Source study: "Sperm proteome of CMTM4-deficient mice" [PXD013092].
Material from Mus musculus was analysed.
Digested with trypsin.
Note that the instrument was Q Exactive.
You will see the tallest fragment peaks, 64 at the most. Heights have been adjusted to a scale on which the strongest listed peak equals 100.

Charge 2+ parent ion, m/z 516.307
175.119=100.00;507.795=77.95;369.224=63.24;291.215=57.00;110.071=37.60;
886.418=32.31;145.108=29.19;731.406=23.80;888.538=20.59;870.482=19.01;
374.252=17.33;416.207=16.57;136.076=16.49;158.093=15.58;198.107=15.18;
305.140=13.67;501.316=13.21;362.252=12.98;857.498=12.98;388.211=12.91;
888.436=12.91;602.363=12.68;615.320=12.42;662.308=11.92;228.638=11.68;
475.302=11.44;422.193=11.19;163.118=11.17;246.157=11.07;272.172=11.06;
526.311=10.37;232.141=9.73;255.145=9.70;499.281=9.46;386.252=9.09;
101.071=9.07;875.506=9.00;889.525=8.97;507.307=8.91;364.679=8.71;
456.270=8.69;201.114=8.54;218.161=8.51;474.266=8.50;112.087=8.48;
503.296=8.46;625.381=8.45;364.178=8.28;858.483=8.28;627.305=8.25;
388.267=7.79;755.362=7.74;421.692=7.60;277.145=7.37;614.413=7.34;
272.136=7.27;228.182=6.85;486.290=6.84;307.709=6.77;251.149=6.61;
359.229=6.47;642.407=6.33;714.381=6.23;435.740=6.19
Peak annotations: y1 +R (175.119); y5 (602.363); y6 +E (731.406); b4 (642.407); b6 +TN (857.498); y1-NH3 (158.093); y2-NH3 (272.136); y6-NH3 (714.381); b3-NH3 (526.311); b4-NH3 (625.381); a4 (614.413); parent-H2O 2+ (507.307); parent-NH3 2+ (507.795); Imm-R-NH3 (112.087); whole tag (145.108)
Peptide matches:
1. [+144.1021]-RELVTNR [0.98]
Modifications: an iTRAQ 4-plex tag on the N-terminus | Theoretical neutral mass: 1030.6005 Da | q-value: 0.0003 | Taxon: Mus musculus | Measured neutral mass: 1030.599 Da | Stretches of unproven order: L3-V4, T5-N6